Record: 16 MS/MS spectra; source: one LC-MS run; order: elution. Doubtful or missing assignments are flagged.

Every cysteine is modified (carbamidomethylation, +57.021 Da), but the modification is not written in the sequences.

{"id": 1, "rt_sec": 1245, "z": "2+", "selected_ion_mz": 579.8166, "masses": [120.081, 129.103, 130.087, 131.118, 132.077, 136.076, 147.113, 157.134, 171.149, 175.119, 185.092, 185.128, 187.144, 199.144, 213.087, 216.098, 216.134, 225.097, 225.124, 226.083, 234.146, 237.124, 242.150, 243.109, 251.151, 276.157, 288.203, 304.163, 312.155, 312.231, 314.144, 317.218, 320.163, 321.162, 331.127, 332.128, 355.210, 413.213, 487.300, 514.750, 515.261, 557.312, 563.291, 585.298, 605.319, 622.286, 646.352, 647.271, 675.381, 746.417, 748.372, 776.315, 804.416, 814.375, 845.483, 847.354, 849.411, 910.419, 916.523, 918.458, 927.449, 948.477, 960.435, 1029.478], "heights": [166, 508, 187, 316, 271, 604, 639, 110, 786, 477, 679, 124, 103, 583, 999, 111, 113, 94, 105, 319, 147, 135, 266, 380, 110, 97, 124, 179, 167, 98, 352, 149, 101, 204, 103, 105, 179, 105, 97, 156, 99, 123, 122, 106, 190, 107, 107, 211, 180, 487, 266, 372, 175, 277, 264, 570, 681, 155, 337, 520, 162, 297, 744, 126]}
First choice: NQAVASTAIQR (very high)
Chemical formula: C47H83N17O17
Cleavages seen: 6 of 10
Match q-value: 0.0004
Residues the ladder does not order: N1-Q2, S6-T7, A8-Q10
Interpreted peaks:
746.417  y7
175.119  y1
243.109  b2
314.144  b3
916.523  y9
226.083  b2-NH3
845.483  y8
675.381  y6
413.213  b4
487.300  y4
225.097  b2-H2O

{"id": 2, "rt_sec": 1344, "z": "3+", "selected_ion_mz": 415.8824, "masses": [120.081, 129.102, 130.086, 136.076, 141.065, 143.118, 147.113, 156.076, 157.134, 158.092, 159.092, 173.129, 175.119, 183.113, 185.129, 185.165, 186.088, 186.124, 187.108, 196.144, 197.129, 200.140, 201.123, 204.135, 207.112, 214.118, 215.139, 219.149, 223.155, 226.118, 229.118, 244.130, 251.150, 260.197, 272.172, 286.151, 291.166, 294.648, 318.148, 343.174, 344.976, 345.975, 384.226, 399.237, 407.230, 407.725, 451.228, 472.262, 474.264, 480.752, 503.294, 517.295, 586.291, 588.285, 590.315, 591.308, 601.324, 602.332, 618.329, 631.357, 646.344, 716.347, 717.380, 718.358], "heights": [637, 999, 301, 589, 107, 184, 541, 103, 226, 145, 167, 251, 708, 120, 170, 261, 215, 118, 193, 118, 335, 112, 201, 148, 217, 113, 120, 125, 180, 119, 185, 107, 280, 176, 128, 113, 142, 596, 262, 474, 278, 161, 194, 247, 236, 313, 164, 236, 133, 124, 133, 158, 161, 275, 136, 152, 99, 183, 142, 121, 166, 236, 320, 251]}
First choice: EGVDKAEADALK (high)
Chemical formula: C52H88N14O21
Cleavages seen: 6 of 11
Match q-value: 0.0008
Residues the ladder does not order: E1-V3, D4-K5, A8-A10
Interpreted peaks:
129.102  y1-H2O
147.113  y1
717.380  y7
130.086  y1-NH3
260.197  y2
646.344  y6
517.295  y5
480.752  y9(2+)

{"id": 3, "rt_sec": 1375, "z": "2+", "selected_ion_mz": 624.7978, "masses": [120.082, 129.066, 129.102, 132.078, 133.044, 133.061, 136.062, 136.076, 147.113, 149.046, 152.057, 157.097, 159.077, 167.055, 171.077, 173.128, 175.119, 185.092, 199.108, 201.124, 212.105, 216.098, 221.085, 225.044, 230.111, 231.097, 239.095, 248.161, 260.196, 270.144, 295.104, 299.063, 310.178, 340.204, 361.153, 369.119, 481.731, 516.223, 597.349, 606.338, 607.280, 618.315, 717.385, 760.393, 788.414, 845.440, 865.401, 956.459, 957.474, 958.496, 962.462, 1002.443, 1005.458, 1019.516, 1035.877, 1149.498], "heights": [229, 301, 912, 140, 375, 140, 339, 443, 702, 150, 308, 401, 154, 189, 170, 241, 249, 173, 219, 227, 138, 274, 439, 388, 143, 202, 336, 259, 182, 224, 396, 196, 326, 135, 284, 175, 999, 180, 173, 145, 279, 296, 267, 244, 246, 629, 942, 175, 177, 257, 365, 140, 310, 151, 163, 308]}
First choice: VGSCGAVNEDIK (very high)
Chemical formula: C50H85N15O20S
Cleavages seen: 9 of 11
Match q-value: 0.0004
Residues the ladder does not order: N8-D10
Interpreted peaks:
129.102  a2
147.113  y1
845.440  y8
157.097  b2
133.044  Imm-C(cam)
1005.458  y9
1149.498  y11
618.315  y5
717.385  y6
788.414  y7
260.196  y2

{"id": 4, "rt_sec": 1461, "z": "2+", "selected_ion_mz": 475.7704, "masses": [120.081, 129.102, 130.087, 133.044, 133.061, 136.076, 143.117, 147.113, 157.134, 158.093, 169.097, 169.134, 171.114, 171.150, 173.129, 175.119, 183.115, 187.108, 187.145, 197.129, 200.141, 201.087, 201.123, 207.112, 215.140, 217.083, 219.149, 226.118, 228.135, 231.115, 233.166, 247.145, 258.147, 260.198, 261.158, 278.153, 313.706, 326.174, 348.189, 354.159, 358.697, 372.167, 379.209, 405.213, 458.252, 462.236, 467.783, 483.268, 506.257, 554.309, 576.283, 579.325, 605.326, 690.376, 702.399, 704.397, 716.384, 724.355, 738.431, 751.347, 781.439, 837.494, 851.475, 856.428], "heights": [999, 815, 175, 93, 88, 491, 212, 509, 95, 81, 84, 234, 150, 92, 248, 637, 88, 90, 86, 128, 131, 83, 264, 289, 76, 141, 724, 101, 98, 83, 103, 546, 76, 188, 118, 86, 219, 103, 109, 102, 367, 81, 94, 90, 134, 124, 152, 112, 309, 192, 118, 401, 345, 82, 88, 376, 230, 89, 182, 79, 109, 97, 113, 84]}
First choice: VFVVTGSNK (very high)
Chemical formula: C43H71N11O13
Cleavages seen: 8 of 8
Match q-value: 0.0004
Residues the ladder does not order: none
Interpreted peaks:
120.081  Imm-F
129.102  y1-H2O
219.149  a2
247.145  b2
147.113  y1
704.397  y7
605.326  y6
506.257  y5
130.087  y1-NH3
261.158  y2
851.475  y8
348.189  y3
405.213  y4
690.376  b7
258.147  internal-VTG

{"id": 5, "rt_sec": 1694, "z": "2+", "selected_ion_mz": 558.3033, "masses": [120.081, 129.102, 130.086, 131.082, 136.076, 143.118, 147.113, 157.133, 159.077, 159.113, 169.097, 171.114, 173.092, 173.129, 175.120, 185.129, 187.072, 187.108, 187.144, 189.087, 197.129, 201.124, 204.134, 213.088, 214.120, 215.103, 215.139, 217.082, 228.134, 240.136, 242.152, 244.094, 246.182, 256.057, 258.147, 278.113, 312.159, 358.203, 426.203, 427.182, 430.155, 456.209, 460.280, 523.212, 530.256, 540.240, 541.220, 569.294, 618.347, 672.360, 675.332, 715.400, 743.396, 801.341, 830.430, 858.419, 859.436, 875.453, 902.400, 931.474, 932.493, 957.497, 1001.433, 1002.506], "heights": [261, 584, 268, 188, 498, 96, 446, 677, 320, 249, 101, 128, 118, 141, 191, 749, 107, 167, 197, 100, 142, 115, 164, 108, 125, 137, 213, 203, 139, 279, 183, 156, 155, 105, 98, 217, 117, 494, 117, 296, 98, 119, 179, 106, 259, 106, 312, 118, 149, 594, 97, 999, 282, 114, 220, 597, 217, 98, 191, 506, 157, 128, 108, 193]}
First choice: LATDPTEQLK (very high)
Chemical formula: C48H82N12O18
Cleavages seen: 6 of 9
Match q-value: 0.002
Residues the ladder does not order: T6-L9
Interpreted peaks:
715.400  y6
185.129  b2
157.133  a2
129.102  y1-H2O
931.474  y8
358.203  y6(2+)
147.113  y1
130.086  y1-NH3
830.430  y7
1002.506  y9
618.347  y5
456.209  internal-PTEQ
569.294  internal-PTEQL

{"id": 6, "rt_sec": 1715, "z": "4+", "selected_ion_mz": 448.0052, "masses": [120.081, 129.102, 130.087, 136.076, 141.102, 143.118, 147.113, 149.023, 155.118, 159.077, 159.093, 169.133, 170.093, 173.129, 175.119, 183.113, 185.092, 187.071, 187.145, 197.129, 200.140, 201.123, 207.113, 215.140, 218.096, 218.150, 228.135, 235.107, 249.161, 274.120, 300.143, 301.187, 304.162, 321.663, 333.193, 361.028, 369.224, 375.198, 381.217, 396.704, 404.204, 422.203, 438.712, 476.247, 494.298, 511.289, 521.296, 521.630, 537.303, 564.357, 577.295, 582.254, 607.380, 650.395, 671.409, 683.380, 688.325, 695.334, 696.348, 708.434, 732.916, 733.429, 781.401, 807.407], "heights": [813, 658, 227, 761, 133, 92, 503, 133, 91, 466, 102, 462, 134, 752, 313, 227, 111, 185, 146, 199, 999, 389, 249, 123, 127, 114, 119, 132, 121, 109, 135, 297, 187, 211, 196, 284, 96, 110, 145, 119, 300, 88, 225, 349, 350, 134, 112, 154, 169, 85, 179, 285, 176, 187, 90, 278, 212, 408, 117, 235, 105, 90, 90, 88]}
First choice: NIPVGSTVHNVELKPGK (high)
Chemical formula: C79H133N23O24
Cleavages seen: 7 of 16
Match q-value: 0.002
Residues the ladder does not order: N1-I2, G5-V8, H9-V11, E12-K14, P15-G16
Interpreted peaks:
200.140  a2
129.102  y1-H2O
147.113  y1
301.187  y3
683.380  y13(2+)
130.087  y1-NH3
521.630  y15(3+) M+1
511.289  y9(2+)
228.135  b2
521.296  y15(3+)
732.916  y14(2+)
671.409  y6

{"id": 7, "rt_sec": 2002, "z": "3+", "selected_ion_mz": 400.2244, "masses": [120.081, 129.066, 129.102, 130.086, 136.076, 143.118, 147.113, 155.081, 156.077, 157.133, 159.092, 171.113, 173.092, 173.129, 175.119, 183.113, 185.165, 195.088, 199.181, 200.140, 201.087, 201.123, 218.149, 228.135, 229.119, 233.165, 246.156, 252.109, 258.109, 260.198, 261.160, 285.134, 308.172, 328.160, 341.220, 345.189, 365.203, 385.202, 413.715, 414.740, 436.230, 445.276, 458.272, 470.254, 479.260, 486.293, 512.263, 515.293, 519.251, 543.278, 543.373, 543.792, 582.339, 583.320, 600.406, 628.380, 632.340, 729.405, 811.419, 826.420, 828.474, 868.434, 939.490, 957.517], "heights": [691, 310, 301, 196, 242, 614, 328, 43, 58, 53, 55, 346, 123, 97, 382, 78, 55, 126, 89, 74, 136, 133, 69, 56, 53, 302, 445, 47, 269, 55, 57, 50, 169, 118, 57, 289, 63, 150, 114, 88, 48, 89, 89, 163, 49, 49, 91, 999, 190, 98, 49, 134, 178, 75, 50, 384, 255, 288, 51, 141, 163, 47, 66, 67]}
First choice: IGAEVFHNLAK (very high)
Chemical formula: C55H87N15O15
Cleavages seen: 9 of 10
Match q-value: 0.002
Residues the ladder does not order: I1-G2
Interpreted peaks:
120.081  Imm-F
143.118  a2
171.113  b2
147.113  y1
129.102  y1-H2O
729.405  y6
258.109  internal-GAE
130.086  y1-NH3
582.339  y5
470.254  b5
828.474  y7
201.123  y2-NH3
512.263  internal-FHNL
445.276  y4
414.740  y7(2+)
200.140  y2-H2O
218.149  y2
957.517  y8
939.490  y8-H2O
365.203  y6(2+)
479.260  y8(2+)
436.230  internal-HNLA
868.434  b8

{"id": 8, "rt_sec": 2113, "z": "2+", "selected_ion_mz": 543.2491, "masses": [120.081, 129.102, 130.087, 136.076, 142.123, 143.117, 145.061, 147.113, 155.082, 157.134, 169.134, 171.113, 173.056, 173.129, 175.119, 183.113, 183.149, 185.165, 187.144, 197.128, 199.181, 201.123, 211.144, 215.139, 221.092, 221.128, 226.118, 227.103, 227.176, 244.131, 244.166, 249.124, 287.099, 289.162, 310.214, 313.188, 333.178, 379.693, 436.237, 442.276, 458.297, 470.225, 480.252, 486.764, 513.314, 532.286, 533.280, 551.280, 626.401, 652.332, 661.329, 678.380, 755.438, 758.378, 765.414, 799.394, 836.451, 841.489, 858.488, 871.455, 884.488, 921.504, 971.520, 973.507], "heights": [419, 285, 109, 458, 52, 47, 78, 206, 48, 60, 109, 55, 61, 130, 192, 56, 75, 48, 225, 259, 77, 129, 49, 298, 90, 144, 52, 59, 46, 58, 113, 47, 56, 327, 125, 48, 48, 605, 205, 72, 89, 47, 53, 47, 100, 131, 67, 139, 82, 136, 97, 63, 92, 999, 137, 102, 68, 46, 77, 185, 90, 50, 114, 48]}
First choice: DGNFTAFADK (very high)
Chemical formula: C48H68N12O17
Cleavages seen: 7 of 9
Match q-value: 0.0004
Residues the ladder does not order: D1-G2, A8-D9
Interpreted peaks:
120.081  Imm-F
129.102  y1-H2O
147.113  y1
551.280  y5
652.332  y6
130.087  y1-NH3
799.394  y7
145.061  a2
533.280  y5-H2O
173.056  b2
244.131  y2-H2O
287.099  b3
480.252  y4
333.178  y3
Probably mixed in: YGVSGYPTLK (2+), giving b2 221.092, y4 458.297, y6 678.380, y7 765.414, y9 921.504

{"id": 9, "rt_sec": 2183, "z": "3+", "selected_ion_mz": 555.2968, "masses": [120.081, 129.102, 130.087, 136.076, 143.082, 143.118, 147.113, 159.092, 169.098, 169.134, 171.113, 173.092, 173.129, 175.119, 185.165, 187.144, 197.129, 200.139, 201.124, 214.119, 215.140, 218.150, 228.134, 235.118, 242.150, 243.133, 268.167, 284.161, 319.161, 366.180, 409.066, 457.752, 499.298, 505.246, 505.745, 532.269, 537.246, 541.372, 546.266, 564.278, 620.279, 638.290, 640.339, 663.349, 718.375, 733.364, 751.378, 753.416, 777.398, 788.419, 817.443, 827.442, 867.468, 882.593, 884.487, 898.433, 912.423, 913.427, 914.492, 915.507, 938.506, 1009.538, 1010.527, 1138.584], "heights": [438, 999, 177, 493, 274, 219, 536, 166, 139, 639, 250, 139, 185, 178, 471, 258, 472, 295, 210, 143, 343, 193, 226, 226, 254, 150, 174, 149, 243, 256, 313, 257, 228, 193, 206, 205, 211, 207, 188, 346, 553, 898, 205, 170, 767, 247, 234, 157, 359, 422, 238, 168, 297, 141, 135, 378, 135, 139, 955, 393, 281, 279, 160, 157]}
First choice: HPSEIVNVGDEIQVK (high)
Chemical formula: C72H118N20O25
Cleavages seen: 6 of 14
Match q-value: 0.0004
Residues the ladder does not order: H1-P2, S3-I5, G9-V14
Interpreted peaks:
129.102  y1-H2O
147.113  y1
788.419  y7
777.398  b7
564.278  b5
235.118  b2
546.266  b5-H2O
130.087  y1-NH3
663.349  b6

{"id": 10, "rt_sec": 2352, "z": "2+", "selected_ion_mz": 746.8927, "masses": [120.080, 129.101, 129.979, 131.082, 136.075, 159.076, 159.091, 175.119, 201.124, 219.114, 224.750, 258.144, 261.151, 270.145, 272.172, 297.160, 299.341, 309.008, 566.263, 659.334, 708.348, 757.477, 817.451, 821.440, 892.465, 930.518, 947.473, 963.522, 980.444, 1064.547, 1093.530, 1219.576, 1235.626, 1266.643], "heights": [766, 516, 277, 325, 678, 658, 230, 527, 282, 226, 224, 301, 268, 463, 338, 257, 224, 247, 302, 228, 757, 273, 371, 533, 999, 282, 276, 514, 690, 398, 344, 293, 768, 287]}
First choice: SAVGNTAAICIYPR (high)
Chemical formula: C64H105N19O20S
Cleavages seen: 9 of 13
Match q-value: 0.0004
Residues the ladder does not order: S1-A2, G4-N5, C10-Y12
Interpreted peaks:
892.465  y7
1235.626  y11
708.348  y5
136.075  Imm-Y
159.076  b2
821.440  y6
175.119  y1
963.522  y8
1064.547  y9
272.172  y2
131.082  a2
258.144  b3
297.160  b4-H2O
659.334  y12-NH3(2+)

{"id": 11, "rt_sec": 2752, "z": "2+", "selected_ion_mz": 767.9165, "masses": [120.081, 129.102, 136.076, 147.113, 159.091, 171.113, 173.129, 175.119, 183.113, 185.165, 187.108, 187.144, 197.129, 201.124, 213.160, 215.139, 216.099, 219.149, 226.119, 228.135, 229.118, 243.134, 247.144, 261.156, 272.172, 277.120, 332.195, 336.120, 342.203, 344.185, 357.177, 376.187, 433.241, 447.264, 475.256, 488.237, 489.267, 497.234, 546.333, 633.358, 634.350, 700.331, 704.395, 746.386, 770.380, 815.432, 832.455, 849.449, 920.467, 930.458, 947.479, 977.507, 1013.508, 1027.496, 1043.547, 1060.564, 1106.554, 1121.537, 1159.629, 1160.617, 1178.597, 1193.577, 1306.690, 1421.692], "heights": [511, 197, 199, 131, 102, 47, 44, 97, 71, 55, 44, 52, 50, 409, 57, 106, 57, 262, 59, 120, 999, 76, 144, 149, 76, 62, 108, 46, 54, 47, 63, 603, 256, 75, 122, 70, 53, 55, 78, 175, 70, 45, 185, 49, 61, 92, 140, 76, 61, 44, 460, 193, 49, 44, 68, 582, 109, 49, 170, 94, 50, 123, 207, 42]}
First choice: VEFVLDQASITANK (very high)
Chemical formula: C68H111N17O23
Cleavages seen: 11 of 13
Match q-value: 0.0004
Residues the ladder does not order: V1-E2, S9-I10
Interpreted peaks:
229.118  b2
376.187  b3
1060.564  y10
120.081  Imm-F
947.479  y9
201.124  a2
219.149  internal-FV-CO
433.241  y4
1306.690  y12
129.102  y1-H2O
704.395  y7
633.358  y6
1159.629  y11
261.156  y2
247.144  internal-FV
832.455  y8
147.113  y1
475.256  b4
332.195  y3
215.139  internal-IT
815.432  y8-NH3
447.264  a4
1043.547  y10-NH3
357.177  internal-LDQ
277.120  internal-EF
213.160  internal-VL
185.165  internal-VL-CO
489.267  internal-EFVL
187.144  internal-IT-CO
197.129  internal-IT-H2O
344.185  y7-NH3(2+)
930.458  y9-NH3

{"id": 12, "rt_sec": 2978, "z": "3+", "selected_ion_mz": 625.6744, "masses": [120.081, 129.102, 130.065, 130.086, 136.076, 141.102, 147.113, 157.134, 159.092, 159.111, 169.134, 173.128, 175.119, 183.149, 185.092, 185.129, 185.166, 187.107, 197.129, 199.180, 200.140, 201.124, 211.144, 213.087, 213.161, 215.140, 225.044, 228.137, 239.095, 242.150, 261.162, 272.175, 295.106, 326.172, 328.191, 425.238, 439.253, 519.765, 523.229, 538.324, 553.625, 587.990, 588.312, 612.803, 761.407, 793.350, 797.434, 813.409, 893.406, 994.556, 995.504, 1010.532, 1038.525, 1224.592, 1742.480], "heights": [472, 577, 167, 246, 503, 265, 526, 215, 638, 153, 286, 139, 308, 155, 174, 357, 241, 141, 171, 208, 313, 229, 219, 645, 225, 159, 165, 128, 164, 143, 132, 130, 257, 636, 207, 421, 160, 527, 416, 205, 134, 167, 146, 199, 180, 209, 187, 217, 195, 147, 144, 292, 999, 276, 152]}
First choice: IPDIVIWPQSHDEVVK (very high)
Chemical formula: C87H135N21O25
Cleavages seen: 9 of 15
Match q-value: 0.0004
Residues the ladder does not order: I1-P2, P8-Q9, S10-E13
Interpreted peaks:
1038.525  y9
159.092  Imm-W
326.172  b3
129.102  y1-H2O
519.765  y9(2+)
147.113  y1
425.238  internal-PDIV
1224.592  y10
130.086  y1-NH3
211.144  b2
813.409  y7
538.324  b5
612.803  y10(2+)
439.253  b4
183.149  a2
173.128  y3(2+)

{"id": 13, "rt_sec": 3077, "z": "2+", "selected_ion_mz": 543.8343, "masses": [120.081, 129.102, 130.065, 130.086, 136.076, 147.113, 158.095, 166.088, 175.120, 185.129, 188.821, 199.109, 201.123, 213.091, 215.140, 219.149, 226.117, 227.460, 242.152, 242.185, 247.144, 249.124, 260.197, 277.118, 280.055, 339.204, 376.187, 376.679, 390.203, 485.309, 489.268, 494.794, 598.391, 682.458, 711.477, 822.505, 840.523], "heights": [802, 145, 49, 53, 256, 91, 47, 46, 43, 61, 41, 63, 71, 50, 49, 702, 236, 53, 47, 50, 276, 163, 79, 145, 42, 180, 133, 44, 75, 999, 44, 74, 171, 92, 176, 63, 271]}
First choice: VFELIPQLK (very high)
Chemical formula: C53H87N11O13
Cleavages seen: 6 of 8
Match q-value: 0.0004
Residues the ladder does not order: V1-F2, P6-Q7
Interpreted peaks:
485.309  y4
120.081  Imm-F
219.149  a2
247.144  b2
840.523  y7
226.117  internal-PQ
339.204  internal-IPQ
711.477  y6
598.391  y5
249.124  internal-FE-CO
129.102  y1-H2O
277.118  internal-FE
376.187  b3
147.113  y1
260.197  y2
390.203  internal-FEL
822.505  y7-H2O
130.086  y1-NH3
242.185  y2-H2O
242.152  internal-QL
489.268  b4

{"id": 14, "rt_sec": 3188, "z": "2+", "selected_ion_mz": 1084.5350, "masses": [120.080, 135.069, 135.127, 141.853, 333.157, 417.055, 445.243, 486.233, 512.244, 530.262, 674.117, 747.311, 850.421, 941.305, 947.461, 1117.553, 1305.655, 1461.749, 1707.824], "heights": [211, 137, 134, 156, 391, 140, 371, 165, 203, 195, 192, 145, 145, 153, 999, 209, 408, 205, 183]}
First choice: QGFLTCGVSTGLPGFSNPNSK (low); or QGFITCGVSTGLPGFSNPNSK (low)
The I/L forms fit the peaks equally well.
Interpreted peaks (top candidate):
947.461  y9
1305.655  y13
333.157  b3
445.243  y4
120.080  Imm-F
1117.553  y11
1461.749  y15
530.262  b5-NH3
747.311  b7-NH3
850.421  y8

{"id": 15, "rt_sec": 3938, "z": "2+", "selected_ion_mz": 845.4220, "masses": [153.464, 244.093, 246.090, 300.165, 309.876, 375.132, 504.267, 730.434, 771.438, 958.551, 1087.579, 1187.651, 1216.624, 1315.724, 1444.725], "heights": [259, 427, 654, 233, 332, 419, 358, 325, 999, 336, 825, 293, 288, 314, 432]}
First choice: MNEEVEDLLLDLEK (high)
Chemical formula: C72H120N16O28S
Cleavages seen: 6 of 13
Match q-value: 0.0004
Residues the ladder does not order: M1-N2, E4-V5, D7-L8, D11-K14
Interpreted peaks:
1087.579  y9
246.090  b2
1444.725  y12
244.093  internal-NE
375.132  b3
504.267  y4
958.551  y8
730.434  y6
1315.724  y11

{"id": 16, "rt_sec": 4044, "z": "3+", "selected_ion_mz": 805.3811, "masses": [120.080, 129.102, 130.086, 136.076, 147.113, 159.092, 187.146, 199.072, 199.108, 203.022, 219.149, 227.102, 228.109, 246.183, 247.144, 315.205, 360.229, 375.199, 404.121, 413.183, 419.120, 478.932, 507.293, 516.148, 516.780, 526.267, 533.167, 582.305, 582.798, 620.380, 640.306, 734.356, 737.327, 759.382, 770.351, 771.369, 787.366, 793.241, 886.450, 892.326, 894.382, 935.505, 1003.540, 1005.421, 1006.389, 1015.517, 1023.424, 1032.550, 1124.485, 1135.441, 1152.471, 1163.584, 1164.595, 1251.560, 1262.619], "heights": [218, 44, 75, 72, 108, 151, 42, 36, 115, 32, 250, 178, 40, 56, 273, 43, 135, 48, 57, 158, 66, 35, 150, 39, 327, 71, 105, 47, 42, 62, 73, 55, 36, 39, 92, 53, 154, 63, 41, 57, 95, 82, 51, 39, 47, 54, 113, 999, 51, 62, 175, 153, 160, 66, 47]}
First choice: VFIMENCEEVMPEWLNFVK (very high)
Chemical formula: C110H164N24O31S3
Cleavages seen: 13 of 18
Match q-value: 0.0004
Residues the ladder does not order: V1-F2, M4-N6, E13-W14, N16-F17
Interpreted peaks:
1032.550  y8
516.780  y8(2+)
247.144  b2
219.149  a2
120.080  Imm-F
227.102  internal-PE
1152.471  b9
1164.595  y9 M+1
413.183  internal-PEW
1163.584  y9
159.092  Imm-W
507.293  y4
360.229  b3
199.108  internal-PE-CO
1023.424  b8
147.113  y1
533.167  internal-ENCE
894.382  b7
935.505  y7
130.086  y1-NH3
640.306  internal-PEWLN
526.267  internal-PEWL
1251.560  b10
1135.441  b9-NH3
620.380  y5
404.121  internal-ENC
246.183  y2
734.356  b6
1015.517  y8-NH3
1006.389  b8-NH3
582.305  y9(2+)
129.102  y1-H2O
1005.421  b8-H2O

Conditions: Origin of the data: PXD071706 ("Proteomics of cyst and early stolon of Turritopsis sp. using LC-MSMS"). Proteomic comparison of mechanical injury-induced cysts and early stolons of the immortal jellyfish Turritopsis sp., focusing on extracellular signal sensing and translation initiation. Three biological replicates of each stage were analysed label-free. The sample: organism: Turritopsis sp; material: early stolon; treatment: mechanical injury. Enzyme: trypsin. Note that the data were acquired on LTQ Orbitrap with HCD fragmentation.